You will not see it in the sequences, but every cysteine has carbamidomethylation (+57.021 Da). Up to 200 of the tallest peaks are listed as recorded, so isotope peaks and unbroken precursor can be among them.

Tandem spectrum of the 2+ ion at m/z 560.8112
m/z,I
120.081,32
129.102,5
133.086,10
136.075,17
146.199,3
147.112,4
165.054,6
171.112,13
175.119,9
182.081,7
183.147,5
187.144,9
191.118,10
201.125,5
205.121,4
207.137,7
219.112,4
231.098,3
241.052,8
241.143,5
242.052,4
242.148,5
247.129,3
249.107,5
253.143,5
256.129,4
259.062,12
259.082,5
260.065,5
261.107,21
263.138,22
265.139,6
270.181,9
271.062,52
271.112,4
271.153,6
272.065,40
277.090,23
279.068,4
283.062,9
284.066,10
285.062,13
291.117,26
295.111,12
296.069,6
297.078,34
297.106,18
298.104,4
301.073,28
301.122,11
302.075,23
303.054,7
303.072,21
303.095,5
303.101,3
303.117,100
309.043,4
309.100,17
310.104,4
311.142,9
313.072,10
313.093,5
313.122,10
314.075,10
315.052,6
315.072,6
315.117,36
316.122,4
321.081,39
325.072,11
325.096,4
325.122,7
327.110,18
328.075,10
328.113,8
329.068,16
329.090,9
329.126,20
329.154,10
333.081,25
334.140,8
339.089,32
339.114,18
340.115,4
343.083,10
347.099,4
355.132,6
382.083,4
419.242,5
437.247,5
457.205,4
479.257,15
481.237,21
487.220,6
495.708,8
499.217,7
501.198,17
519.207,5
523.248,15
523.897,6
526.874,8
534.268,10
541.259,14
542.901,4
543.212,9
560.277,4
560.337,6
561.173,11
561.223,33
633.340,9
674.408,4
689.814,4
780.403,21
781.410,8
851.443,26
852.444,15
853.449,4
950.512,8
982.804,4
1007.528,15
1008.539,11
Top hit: IGVAFVDMLR
Match probability: 90%
PTMs: none; Molecular formula: C51H85N13O13S; Calculated monoisotopic mass: 1119.6111 Da; Mass error: -2.9 ppm; Matched intensity: 13%; Cleavages seen: 8 of 9; Protein match: ATP-citrate synthase (ACLY, P53396); Location: 1029-1038; Specificity: one end was not made by the enzyme; Residues whose order the peaks leave open: M8-L9
Matched peaks: 175.119 = y1 | 419.242 = y3 | 534.268 = y4 | 633.340 = y5 | 780.403 = y6 | 851.443 = y7 | 950.512 = y8 | 1007.528 = y9 | 171.112 = b2 | 270.181 = b3 | 120.081 = imm. F | 781.410 = y6 13C | 852.444 = y7 13C | 853.449 = y7 13C2 | 1008.539 = y9 13C

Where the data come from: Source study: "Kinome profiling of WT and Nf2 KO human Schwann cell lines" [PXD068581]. Derived from Homo sapiens. The sample: strain: hTERT ipn02.3 2lambda Schwann cell line; material: cultured Schwann cells; genotype: NF2 knockout; clone: NF2 knockout clone 3; medium: DMEM with 10% fetal bovine serum; extract: multiplexed kinase inhibitor bead (MIB) enrichment. The protease here was trypsin. Spectra were acquired by HCD fragmentation; the instrument was Q Exactive HF.